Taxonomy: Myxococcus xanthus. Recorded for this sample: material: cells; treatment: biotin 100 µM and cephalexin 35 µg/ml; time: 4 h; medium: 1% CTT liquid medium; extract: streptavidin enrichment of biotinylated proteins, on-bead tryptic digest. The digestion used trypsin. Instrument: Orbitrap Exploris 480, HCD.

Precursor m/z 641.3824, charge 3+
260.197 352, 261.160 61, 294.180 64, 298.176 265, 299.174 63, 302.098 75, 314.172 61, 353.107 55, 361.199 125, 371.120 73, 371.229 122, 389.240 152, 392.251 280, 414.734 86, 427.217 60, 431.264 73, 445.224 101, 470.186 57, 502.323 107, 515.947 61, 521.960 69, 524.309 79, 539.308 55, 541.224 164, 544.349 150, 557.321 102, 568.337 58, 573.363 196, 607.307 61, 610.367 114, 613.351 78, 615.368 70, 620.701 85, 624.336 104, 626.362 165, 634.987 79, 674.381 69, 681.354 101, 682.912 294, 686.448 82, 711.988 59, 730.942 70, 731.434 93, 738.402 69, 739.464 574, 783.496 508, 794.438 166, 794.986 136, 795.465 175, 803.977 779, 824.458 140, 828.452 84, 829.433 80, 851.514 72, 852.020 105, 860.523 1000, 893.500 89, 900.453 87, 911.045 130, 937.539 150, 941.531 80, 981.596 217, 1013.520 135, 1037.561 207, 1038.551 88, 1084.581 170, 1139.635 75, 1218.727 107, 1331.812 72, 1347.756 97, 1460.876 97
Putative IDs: {"TTLEINRLPTPIAIELK": "firm, 99%"}
Molecular formula: C87H152N22O26
Calculated mass: 1921.1248 Da
Error: +0.3 ppm
Share of listed intensity explained: 61%
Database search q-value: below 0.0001
Neutral mass: 1921.125 Da
Residues the ladder does not order: N6-R7, P9-T10, L16-K17
Explained peaks:
mz,ion
860.523,y15++
803.977,y14++
739.464,y13++
783.496,y7
260.197,y2
682.912,y12++
392.251,y7++
298.176,b3-H2O
981.596,y9
573.363,y5
795.465,y14-NH3++
389.240,y3
794.986,y14-H2O++
911.045,y16++
371.229,y3-H2O
502.323,y4
852.020,y15-NH3++
445.224,b4
1460.876,y13-NH3
414.734,b7++
828.452,b7
686.448,y6
941.531,b8
524.309,int. PIAIE
1139.635,b10
851.514,y15-H2O++
730.942,y13-NH3++
314.172,int. AIE
427.217,b4-H2O